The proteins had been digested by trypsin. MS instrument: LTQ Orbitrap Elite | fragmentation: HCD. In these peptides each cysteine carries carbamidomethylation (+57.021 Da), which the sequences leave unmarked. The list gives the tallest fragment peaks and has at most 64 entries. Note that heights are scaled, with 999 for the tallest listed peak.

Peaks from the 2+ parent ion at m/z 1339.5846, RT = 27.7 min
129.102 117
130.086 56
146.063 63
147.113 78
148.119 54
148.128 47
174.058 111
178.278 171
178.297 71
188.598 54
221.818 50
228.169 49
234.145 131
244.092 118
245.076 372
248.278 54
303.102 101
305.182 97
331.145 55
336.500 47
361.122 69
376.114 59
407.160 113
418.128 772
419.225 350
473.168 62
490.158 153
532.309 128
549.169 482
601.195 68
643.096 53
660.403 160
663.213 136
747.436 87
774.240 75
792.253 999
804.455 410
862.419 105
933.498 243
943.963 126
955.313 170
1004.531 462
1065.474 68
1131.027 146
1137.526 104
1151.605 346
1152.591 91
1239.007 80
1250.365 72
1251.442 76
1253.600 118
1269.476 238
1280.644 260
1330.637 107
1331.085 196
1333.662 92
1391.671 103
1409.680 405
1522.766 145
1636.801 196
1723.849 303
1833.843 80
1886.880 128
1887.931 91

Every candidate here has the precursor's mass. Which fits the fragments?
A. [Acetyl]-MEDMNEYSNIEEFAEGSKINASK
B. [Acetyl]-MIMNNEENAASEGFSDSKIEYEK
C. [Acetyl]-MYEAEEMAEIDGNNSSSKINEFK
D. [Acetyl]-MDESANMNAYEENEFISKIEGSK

Candidate A: [Acetyl]-MEDMNEYSNIEEFAEGSKINASK. The b and y ion matches total 27 for A, 2 for B, 2 for C and 5 for D.

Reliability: very strong, 99%
Explained peaks: y1-H2O 129.102 | y1-NH3 130.086 | a1 146.063 | y1 147.113 | b1 174.058 | y2 234.145 | internal NE 244.092 | internal ED 245.076 | b2 303.102 | y3 305.182 | internal EDM 376.114 | b3 418.128 | y4 419.225 | internal EDMN 490.158 | y5 532.309 | b4 549.169 | y6 660.403 | b5 663.213 | y7 747.436 | b6-H2O 774.240 | b6 792.253 | y8 804.455 | y16++ 862.419 | y9 933.498 | y17++ 943.963 | b7 955.313 | y10 1004.531 | y20++ 1131.027 | y11 1151.605 | b10 1269.476 | y12 1280.644 | parent-NH3++ 1331.085 | y13-H2O 1391.671 | y13 1409.680 | y14 1522.766 | y15 1636.801 | y16 1723.849